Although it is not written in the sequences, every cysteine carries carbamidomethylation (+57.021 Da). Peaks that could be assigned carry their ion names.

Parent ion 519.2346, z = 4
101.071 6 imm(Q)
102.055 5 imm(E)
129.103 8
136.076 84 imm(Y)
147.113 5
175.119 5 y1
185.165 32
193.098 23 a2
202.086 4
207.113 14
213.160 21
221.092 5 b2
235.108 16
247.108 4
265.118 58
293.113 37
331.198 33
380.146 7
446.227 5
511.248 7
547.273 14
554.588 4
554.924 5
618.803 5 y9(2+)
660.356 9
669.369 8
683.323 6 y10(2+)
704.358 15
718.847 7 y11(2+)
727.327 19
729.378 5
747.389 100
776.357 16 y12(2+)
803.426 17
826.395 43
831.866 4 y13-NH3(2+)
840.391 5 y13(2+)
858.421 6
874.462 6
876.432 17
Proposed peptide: GYSSQDAEEQDREFEKR (fairly confident, 90%)
Formula: C85H128N26O35 | Stretches of unproven order: G1-Y2, E9-K16

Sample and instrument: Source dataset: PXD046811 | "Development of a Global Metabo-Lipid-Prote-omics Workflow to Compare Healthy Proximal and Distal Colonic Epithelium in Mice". The specimen is from Mus musculus. The sample: genotype: wild type; health: healthy. The proteins had been digested by trypsin. Spectra were recorded on Q Exactive HF-X using HCD fragmentation.